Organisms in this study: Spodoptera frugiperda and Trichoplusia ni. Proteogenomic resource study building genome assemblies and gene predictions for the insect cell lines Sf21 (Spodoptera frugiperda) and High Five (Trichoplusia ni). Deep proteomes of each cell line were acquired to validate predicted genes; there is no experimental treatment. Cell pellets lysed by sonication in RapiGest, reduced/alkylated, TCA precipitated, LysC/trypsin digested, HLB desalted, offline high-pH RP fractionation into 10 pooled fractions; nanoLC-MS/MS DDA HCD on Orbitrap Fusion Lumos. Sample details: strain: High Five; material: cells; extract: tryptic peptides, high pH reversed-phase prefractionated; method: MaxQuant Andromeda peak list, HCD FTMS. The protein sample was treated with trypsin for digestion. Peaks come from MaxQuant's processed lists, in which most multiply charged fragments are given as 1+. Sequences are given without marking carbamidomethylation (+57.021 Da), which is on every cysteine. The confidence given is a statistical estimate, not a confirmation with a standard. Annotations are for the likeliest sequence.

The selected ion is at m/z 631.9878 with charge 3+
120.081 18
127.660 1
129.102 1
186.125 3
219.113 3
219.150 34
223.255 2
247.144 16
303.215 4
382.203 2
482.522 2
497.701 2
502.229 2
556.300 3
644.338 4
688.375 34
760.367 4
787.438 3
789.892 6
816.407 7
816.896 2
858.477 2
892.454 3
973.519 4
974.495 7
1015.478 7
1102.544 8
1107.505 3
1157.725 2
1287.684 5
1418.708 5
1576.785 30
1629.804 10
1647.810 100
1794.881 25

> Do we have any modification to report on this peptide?
No, none to report.

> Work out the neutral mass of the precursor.
With 1.00728 as the proton mass, (m/z − 1.00728) × 3 = 1892.942 Da.

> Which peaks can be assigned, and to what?
  303.215 y2
  688.375 y6
  787.438 y7
  858.477 y8
  973.519 y9
  1102.544 y10
  1287.684 y12
  644.338 y12^2
  1418.708 y13
  760.367 y14^2
  1576.785 y15
  1647.810 y16
  1794.881 y17
  247.144 b2
  1107.505 b11
  129.102 y1-18
  1629.804 y16-18
  219.150 a2
  186.125 internal GK
  219.113 internal FA
  120.081 immonium F

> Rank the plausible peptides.
VFAGTMGKEDAVGNVDRK - 99%

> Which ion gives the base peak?
The identity of the m/z 1647.810 peak is y16: the last 16 residues (AGTMGKEDAVGNVDRK), charge 1+.

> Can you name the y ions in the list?
y2, y6, y7, y8, y9, y10, y12, y13, y14, y15, y16 and y17.

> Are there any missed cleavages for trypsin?
2 skipped, after K8 and R17.

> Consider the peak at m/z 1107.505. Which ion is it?
m/z 1107.505: b11, the first 11 residues (VFAGTMGKEDA), charge 1+.